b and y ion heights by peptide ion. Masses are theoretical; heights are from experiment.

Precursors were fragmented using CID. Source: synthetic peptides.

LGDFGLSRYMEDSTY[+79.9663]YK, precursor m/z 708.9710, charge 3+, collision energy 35
286.140 | 3% (b3+)
433.208 | 2% (b4+)
490.230 | 2% (b5+)
505.259 | 2% (b9++)
553.206 | 2% (y3+)
558.701 | 2% (y8++)
570.779 | 2% (b10++)
603.314 | 3% (b6+)
635.300 | 5% (b11++)
640.233 | 2% (y9++)
654.253 | 3% (y4+)
690.346 | 100% (b7+)
692.814 | 3% (b12++)
718.284 | 1% (y10++)
736.330 | 1% (b13++)
741.286 | 5% (y5+)
761.800 | 10% (y11++)
818.342 | 4% (y12++)
846.447 | 17% (b8+)
856.312 | 5% (y6+)
920.387 | 8% (y14++)
977.900 | 5% (y15++)
985.355 | 2% (y7+)
1006.411 | 14% (y16++)
1009.510 | 2% (b9+)
1116.396 | 1% (y8+)

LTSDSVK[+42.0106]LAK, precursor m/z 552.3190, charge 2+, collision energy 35
215.139 | 19% (b2+)
218.150 | 6% (y2+)
331.234 | 6% (y3+)
417.198 | 6% (b4+)
445.253 | 6% (y8++)
495.777 | 8% (y9++)
501.340 | 13% (y4+)
504.230 | 2% (b5+)
600.408 | 6% (y5+)
603.298 | 3% (b6+)
687.440 | 10% (y6+)
773.404 | 3% (b7+)
802.467 | 10% (y7+)
886.488 | 5% (b8+)
889.499 | 100% (y8+)
957.525 | 10% (b9+)
990.547 | 7% (y9+)

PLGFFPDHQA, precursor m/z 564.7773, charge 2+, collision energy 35
211.144 | 22% (b2+)
218.114 | 9% (y2+)
268.166 | 17% (b3+)
284.130 | 2% (y5++)
355.172 | 11% (y3+)
415.234 | 31% (b4+)
431.198 | 3% (y7++)
456.224 | 5% (b8++)
459.709 | 11% (y8++)
470.199 | 5% (y4+)
516.251 | 6% (y9++)
520.253 | 100% (b9++)
659.355 | 4% (b6+)
714.321 | 70% (y6+)
774.382 | 12% (b7+)
861.389 | 8% (y7+)
911.441 | 22% (b8+)
918.410 | 93% (y8+)
1031.495 | 3% (y9+)

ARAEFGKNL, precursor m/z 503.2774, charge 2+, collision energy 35
228.146 | 9% (b2+)
246.145 | 18% (y2+)
354.190 | 1% (y6++)
374.240 | 3% (y3+)
380.709 | 13% (b7++)
389.708 | 4% (y7++)
428.225 | 51% (b4+)
431.261 | 4% (y4+)
437.730 | 49% (b8++)
467.759 | 1% (y8++)
575.294 | 18% (b5+)
578.330 | 9% (y5+)
632.315 | 34% (b6+)
707.372 | 1% (y6+)
760.410 | 100% (b7+)
778.409 | 4% (y7+)

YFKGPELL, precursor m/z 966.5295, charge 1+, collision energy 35
439.234 | 4% (b3+)
471.281 | 6% (y4+)
496.255 | 11% (b4+)
528.303 | 15% (y5+)
656.398 | 76% (y6+)
722.351 | 16% (b6+)
803.466 | 4% (y7+)
835.435 | 100% (b7+)

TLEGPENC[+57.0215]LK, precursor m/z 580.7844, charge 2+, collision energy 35
215.139 | 44% (b2+)
260.197 | 6% (y2+)
332.160 | 4% (y5++)
344.182 | 23% (b3+)
380.687 | 11% (y6++)
401.203 | 10% (b4+)
409.197 | 7% (y7++)
420.228 | 16% (y3+)
473.719 | 83% (y8++)
498.256 | 16% (b5+)
530.261 | 13% (y9++)
534.270 | 23% (y4+)
627.298 | 7% (b6+)
663.313 | 7% (y5+)
741.341 | 8% (b7+)
760.366 | 40% (y6+)
817.387 | 100% (y7+)
901.372 | 3% (b8+)
946.430 | 100% (y8+)
1014.456 | 11% (b9+)

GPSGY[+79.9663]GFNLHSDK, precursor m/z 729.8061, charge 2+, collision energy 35
242.114 | 4% (b3+)
262.140 | 9% (y2+)
299.135 | 3% (b4+)
349.172 | 33% (y3+)
357.182 | 6% (y6++)
430.717 | 2% (y7++)
459.227 | 6% (y8++)
486.231 | 56% (y4+)
542.165 | 35% (b5+)
580.742 | 18% (y9++)
599.315 | 52% (y5+)
609.253 | 100% (y10++)
652.769 | 100% (y11++)
656.753 | 28% (b12++)
701.295 | 39% (y12++)
713.358 | 99% (y6+)
746.255 | 7% (b7+)
860.297 | 21% (b8+)
917.448 | 60% (y8+)
973.382 | 23% (b9+)
1110.440 | 48% (b10+)
1160.477 | 21% (y9+)
1197.472 | 9% (b11+)
1217.499 | 29% (y10+)
1304.531 | 26% (y11+)
1312.499 | 18% (b12+)

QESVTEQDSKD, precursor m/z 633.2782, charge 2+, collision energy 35
258.108 | 3% (b2+)
262.140 | 9% (y2+)
345.140 | 48% (b3+)
349.172 | 30% (y3+)
411.677 | 3% (y7++)
444.209 | 65% (b4+)
464.199 | 22% (y4+)
545.257 | 26% (b5+)
566.759 | 100% (b10++)
569.249 | 14% (y10++)
592.257 | 36% (y5+)
674.299 | 23% (b6+)
721.300 | 32% (y6+)
802.358 | 18% (b7+)
822.348 | 94% (y7+)
917.385 | 39% (b8+)
921.416 | 66% (y8+)
1004.417 | 30% (b9+)

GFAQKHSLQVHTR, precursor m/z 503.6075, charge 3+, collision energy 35
175.119 | 22% (y1+)
205.097 | 17% (b2+)
207.116 | 6% (y3++)
256.651 | 6% (y4++)
276.167 | 19% (y2+)
320.680 | 6% (y5++)
335.177 | 3% (b6++)
377.222 | 8% (y6++)
378.693 | 14% (b7++)
404.193 | 8% (b4+)
413.226 | 28% (y3+)
420.738 | 19% (y7++)
435.235 | 97% (b8++)
489.267 | 50% (y8++)
499.264 | 8% (b9++)
512.294 | 25% (y4+)
532.288 | 6% (b5+)
548.799 | 11% (b10++)
553.315 | 22% (y9++)
617.344 | 42% (y10++)
640.353 | 44% (y5+)
652.863 | 100% (y11++)
667.852 | 11% (b12++)
669.347 | 8% (b6+)
753.437 | 11% (y6+)
756.379 | 6% (b7+)
840.469 | 8% (y7+)
869.463 | 6% (b8+)
977.528 | 6% (y8+)

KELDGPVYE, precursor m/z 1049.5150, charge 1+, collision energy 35
311.124 | 5% (y2+)
371.229 | 3% (b3+)
486.256 | 74% (b4+)
507.245 | 9% (y4+)
543.277 | 6% (b5+)
564.266 | 31% (y5+)
640.330 | 2% (b6+)
679.293 | 4% (y6+)
739.398 | 42% (b7+)
792.377 | 15% (y7+)
902.462 | 100% (b8+)
921.420 | 7% (y8+)

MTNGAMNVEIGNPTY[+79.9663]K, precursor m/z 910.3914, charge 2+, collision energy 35
347.138 | 1% (b3+)
390.142 | 10% (y2+)
404.160 | 2% (b4+)
475.197 | 6% (b5+)
491.190 | 5% (y3+)
501.221 | 3% (y8++)
588.243 | 100% (y4+)
606.237 | 5% (b6+)
607.776 | 1% (y10++)
673.297 | 2% (y11++)
702.286 | 21% (y5+)
708.815 | 2% (y12++)
720.280 | 6% (b7+)
759.307 | 100% (y6+)
794.347 | 21% (y14++)
819.349 | 21% (b8+)
844.871 | 3% (y15++)
872.391 | 48% (y7+)
948.391 | 8% (b9+)
1001.434 | 53% (y8+)
1061.475 | 20% (b10+)
1100.502 | 25% (y9+)
1118.497 | 5% (b11+)
1214.545 | 41% (y10+)
1232.540 | 21% (b12+)
1329.593 | 2% (b13+)
1345.586 | 26% (y11+)
1416.623 | 5% (y12+)
1430.640 | 2% (b14+)
1473.644 | 7% (y13+)
1673.670 | 4% (b15+)